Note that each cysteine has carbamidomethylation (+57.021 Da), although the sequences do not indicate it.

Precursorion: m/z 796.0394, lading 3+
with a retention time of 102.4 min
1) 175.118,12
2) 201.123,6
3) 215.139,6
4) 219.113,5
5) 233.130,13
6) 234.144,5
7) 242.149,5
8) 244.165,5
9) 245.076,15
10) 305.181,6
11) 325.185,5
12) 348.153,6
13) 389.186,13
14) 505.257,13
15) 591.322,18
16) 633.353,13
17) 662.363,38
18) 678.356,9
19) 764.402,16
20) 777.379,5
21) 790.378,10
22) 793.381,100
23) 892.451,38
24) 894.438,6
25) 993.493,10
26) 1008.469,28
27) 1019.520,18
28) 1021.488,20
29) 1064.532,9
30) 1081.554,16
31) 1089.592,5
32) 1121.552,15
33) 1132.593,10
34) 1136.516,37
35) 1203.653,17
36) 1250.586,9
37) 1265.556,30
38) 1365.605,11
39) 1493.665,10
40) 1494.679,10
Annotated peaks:
mz,ion
234.144,y2
305.181,y3
505.257,y5
633.353,y6
764.402,y7
1008.469,y9
1121.552,y10
1250.586,y11
1365.605,y12
591.322,b5
678.356,b6
793.381,b7
892.451,b8
1021.488,b9
1136.516,b10
1265.556,b11
1493.665,b13
993.493,a9
215.139,int LT
245.076,int ED
389.186,int EMK
1494.679,b13 isotope
Leading candidate: RLTGYSDVEDELDEMKAEASK (confidence 99%)
Molecular formula: C99H160N26O40S; Calculated mass: 2385.1006 Da; Precursor error: -1.8 ppm; Backbone bonds with an ion: 14 of 20; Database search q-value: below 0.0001; Species: Mytilus edulis; Order not fixed by the main ion series: R1-Y5, A17-E18, S20-K21

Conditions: Source species: Mytilus edulis. Experimental condition: material: digestive gland mitochondria; extract: phosphoprotein enrichment; treatment: normoxic control. Digestion of the proteins employed trypsin. Data acquired on Q Exactive.